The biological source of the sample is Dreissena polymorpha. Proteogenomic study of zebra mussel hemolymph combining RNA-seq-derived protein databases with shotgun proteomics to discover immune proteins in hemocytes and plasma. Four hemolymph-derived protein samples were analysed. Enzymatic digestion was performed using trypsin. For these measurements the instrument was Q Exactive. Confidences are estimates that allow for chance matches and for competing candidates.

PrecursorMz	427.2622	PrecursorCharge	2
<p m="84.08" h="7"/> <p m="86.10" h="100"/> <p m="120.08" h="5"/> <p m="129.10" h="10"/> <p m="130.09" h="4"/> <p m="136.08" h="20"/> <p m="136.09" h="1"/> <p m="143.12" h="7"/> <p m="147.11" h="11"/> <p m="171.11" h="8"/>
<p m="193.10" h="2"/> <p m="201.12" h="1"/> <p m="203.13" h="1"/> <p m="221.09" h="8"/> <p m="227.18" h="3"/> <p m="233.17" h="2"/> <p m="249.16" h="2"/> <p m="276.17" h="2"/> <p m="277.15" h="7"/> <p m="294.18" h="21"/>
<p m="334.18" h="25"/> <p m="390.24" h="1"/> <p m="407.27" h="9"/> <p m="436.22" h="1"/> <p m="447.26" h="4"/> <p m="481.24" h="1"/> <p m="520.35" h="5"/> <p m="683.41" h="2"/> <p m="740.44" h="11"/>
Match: AVYLFLK
Confidence: very low
Runners-up: AVYIFLK (very low); AVYLLFK (very low)
Measured neutral mass: 852.510 Da
Fragment ions, taking the likeliest candidate: y1 at 147.11, y3 at 407.27, y4 at 520.35, y5 at 683.41, b2 at 171.11, b3 at 334.18, b4 at 447.26, y1-H2O at 129.10, y1-NH3 at 130.09, y3-NH3 at 390.24, a2 at 143.12, YL-CO internal at 249.16, YL internal at 277.15, imm(K-NH3) at 84.08, imm(L/I) at 86.10, imm(F) at 120.08, imm(Y) at 136.08